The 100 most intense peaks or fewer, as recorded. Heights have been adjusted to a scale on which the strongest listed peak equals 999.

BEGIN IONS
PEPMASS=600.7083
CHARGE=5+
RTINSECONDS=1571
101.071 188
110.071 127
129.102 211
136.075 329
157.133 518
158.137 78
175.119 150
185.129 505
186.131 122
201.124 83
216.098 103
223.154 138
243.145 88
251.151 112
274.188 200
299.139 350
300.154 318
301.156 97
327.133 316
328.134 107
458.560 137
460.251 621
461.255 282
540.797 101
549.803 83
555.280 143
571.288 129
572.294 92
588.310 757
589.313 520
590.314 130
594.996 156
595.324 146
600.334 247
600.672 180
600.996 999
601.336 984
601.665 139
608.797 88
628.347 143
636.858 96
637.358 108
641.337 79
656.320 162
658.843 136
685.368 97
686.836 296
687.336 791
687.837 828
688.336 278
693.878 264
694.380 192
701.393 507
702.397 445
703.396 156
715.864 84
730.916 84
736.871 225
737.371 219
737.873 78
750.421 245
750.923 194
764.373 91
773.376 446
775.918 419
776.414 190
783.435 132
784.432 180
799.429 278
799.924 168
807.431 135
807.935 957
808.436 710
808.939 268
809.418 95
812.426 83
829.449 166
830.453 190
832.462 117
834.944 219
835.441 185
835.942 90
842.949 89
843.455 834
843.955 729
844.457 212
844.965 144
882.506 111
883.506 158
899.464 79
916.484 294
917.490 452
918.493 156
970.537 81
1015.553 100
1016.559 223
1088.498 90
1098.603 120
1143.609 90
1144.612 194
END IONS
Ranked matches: {"QRQEVYQVLLEQRDHPTANEVYQR": "good, 90%"}
Modifications: none | Chemical formula: C129H203N41O42 | Precursor mass error: +1.4 ppm | Cleavages seen: 4 of 23 | Protein: Ferric uptake regulator, Fur family (Amuc_0486, B2UNV4) | Protein positions: 28-51 | Protein's organism: Akkermansia muciniphila | Order not fixed by the main ion series: Q1-V5, Y6-L9, L10-E11, Q12-Q23
Peak identities: y1 = 175.119, b5 = 641.337, b9 = 1144.612, b11(2+) = 693.878, y11-H2O(2+) = 656.320, b11-NH3(2+) = 685.368, a1 = 101.071, H immonium = 110.071, Y immonium = 136.075, b11(2+) iso1 = 694.380
Likely interfering peptide: IADLNKQVSQLQGEVR, charge 3, m/z 600.00; its peaks: b2 = 185.129, y2 = 274.188, b3 = 300.154, y4 = 460.251, y5 = 588.310, y6 = 701.393, b7 = 783.435, y7 = 829.449, b8 = 882.506, y8 = 916.484, y9 = 1015.553, y10 = 1143.609

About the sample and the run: The sample comes from Akkermansia muciniphila ATCC BAA-835. Sample conditions: strain: MucT (ATCC BAA-835); material: cells; medium: basal medium; treatment: vehicle control; time: 21 h. Proteolytic enzyme: trypsin. Spectra were recorded on Orbitrap Exploris 480 using HCD fragmentation.